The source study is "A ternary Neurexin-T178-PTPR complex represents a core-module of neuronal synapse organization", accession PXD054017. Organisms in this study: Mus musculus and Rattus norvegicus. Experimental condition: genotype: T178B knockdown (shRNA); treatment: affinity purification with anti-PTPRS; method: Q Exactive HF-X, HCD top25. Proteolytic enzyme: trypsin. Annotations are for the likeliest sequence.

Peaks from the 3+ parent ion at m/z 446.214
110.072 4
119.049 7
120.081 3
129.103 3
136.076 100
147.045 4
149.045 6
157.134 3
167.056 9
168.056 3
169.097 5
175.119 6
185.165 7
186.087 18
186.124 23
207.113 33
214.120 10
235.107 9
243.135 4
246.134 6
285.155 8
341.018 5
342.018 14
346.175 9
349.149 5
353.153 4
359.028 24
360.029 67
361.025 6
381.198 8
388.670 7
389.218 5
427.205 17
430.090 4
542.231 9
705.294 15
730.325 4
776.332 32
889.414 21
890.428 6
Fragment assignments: 110.072 imm H; 136.076 imm Y; 175.119 y1; 186.087 int AN; 186.124 int NV-28; 207.113 a2; 214.120 int NV; 235.107 b2; 285.155 int ANV; 349.149 b3; 353.153 y5^2+; 388.670 y6^2+; 427.205 y3; 542.231 y4; 705.294 y5; 776.332 y6; 889.414 y7
Top hit: YANVIAYDHS[Formyl]R
Match confidence: 90%
Modified residues: formylation on S10 | Formula: C59H85N17O19 | Matched intensity: 60% | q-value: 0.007 | Order taken from the database: Y1-A2, H9-S10